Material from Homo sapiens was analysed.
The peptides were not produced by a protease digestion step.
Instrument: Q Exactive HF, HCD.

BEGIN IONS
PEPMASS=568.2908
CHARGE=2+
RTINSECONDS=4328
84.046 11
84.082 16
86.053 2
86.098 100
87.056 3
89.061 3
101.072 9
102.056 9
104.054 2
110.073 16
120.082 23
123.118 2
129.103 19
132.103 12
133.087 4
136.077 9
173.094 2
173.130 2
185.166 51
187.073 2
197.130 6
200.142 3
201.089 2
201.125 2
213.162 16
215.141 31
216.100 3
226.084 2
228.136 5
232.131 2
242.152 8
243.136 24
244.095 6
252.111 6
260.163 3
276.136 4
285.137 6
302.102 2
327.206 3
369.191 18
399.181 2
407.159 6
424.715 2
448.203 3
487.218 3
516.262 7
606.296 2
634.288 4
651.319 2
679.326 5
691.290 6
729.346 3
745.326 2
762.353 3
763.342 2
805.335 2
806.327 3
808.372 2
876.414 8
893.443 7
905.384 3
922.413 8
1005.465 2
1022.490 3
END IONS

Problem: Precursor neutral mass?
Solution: 1134.567 Da, calculated as (m/z − 1.00728) × 2.

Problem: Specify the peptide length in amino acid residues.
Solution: It has 10 residues.

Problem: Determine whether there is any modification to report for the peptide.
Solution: No reportable modification.

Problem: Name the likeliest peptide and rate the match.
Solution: LEDDKGAFQL (secure)

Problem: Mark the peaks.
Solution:
Imm-L/I 86.098
a2 215.141
b2 243.136
Imm-F 120.082
Imm-K-NH3 84.082
y1 132.103
Imm-E-H2O 84.046
Imm-Q 101.072
Imm-E 102.056
y2-H2O 242.152
b8 876.414
y8 893.443
int. GAF 276.136
b7 729.346
y9 1022.490
y2 260.163
y9-NH3 1005.465

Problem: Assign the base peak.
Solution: Assignment for m/z 86.098: Imm-L/I, i.e. the immonium ion of leucine or isoleucine.

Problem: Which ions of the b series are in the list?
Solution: b2, b7 and b8.